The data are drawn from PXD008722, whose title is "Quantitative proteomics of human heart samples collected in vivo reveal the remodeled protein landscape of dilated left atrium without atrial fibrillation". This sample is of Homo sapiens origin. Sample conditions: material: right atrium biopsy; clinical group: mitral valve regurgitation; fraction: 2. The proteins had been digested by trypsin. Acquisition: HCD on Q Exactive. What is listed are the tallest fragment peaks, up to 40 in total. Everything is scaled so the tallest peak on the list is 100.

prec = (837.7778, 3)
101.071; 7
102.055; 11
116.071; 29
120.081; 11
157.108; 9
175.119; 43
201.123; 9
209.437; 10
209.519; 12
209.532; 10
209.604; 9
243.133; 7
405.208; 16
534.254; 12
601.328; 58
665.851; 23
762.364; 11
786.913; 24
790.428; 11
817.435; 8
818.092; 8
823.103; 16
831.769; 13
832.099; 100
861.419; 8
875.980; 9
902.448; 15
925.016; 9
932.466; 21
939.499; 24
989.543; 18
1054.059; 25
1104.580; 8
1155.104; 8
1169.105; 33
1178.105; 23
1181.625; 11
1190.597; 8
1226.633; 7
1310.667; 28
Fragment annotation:
p-17(3+): 832.099
y10(2+): 601.328
y1: 175.119
b20(2+): 1169.105
b11: 1310.667
b18(2+): 1054.059
b8: 939.499
y13(2+): 786.913
y20(2+): 1178.105
y11(2+): 665.851
y8: 932.466
b17(2+): 989.543
y3: 405.208
p-18(3+): 831.769
y4: 534.254
b13(2+): 790.428
y6: 762.364
b10: 1181.625
imm. E: 102.055
b16(2+): 925.016
y1-18: 157.108
b14-17(2+): 817.435
b19(2+): 1104.580
internal EL: 243.133
imm. Q: 101.071
Leading candidate: RNNLLQAELEELRAVVEQ[Deamidated]TER (confidence 99%)
Monoisotopic mass: 2510.3089 Da
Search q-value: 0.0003